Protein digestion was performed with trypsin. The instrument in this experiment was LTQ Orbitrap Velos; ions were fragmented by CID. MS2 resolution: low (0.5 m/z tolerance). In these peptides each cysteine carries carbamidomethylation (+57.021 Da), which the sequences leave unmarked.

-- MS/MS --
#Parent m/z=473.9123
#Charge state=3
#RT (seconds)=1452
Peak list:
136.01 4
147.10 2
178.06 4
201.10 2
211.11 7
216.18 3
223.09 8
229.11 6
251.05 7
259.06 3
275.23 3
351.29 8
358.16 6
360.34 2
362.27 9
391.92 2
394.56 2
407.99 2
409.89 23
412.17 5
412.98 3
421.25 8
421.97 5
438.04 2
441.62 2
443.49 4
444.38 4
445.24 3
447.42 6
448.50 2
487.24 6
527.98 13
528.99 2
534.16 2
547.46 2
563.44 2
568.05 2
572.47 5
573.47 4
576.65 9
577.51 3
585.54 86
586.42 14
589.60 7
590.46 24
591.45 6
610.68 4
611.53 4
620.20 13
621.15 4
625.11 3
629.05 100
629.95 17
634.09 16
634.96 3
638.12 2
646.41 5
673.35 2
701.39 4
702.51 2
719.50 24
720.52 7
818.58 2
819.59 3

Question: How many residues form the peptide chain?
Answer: It contains 12 residues.

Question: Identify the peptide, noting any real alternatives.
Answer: YSDNVTNTLHKK
Posterior probability: 99%

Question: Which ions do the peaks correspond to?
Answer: 147.10 is y1 | 275.23 is y2 | 421.25 is y7 2+ | 527.98 is y9 2+ | 585.54 is y10 2+ | 629.05 is y11 2+ | 251.05 is b2 | 223.09 is a2 | 576.65 is y10-H2O 2+ or y10-NH3 2+ | 620.20 is y11-H2O 2+ or y11-NH3 2+

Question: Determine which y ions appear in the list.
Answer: y1, y2, y7, y9, y10 and y11.

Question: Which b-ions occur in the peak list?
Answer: b2.

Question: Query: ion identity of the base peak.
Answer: m/z 629.05 is assigned as y11 2+, that is, the last 11 residues (SDNVTNTLHKK), charge 2+.